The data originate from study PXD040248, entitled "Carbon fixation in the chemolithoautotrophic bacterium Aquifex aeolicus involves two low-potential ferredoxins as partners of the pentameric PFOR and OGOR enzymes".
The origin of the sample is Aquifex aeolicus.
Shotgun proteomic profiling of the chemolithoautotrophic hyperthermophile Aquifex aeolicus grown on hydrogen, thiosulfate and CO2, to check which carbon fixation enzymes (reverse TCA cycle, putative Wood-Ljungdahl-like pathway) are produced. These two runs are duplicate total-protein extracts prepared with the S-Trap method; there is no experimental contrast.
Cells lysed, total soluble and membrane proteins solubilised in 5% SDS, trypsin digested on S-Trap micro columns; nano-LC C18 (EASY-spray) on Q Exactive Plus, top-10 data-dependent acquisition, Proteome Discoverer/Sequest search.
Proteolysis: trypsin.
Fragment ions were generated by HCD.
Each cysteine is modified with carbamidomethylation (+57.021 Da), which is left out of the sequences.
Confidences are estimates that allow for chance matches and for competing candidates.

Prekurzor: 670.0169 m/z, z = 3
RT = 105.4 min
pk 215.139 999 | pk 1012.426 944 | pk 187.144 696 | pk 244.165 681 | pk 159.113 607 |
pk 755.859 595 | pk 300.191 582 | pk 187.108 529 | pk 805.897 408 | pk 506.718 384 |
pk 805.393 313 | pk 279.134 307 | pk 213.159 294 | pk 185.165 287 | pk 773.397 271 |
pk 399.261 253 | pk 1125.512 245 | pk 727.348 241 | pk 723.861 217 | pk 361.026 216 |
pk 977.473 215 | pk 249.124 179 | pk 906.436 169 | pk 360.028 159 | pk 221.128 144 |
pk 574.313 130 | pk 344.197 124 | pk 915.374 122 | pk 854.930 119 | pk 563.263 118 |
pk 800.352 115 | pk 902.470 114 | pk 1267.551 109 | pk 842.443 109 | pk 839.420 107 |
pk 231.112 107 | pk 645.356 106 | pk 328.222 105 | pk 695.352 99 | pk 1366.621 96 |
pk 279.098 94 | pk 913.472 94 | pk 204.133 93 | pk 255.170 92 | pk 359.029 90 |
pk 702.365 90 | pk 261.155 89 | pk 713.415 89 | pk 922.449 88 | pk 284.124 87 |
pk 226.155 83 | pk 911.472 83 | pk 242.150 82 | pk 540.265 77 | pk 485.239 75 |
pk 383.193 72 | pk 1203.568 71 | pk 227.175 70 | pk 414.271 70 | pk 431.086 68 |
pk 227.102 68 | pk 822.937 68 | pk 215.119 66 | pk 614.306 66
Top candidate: SVIVVGPELQM[Oxidation]HQCGLPK
Reliability: very strong
Modifications: oxidation on M11 | Chemical formula: C87H146N24O26S2 | Intensity explained: 42% | Source protein: DNA-directed RNA polymerase subunit beta' (rpoC, O67763) | Residues: 483-500 | Residues the ladder does not order: S1-V2, P7-E8, L9-M11, Q13-C14, G15-L16, P17-K18
Peak annotations:
159.113 a2
187.108 b2
226.155 y2-H2O
244.165 y2
284.124 internal GPE
300.191 b3
383.193 internal VGPE
399.261 b4
414.271 y4
614.306 y10++
695.352 y12-CH4SO++
702.365 y6
723.861 y13-CH4SO++
727.348 y12++
755.859 y13++
773.397 y14-CH4SO++
805.393 y14++
805.897 y14++ 13C
839.420 y7
854.930 y15++
902.470 y16-H2O++
911.472 y16++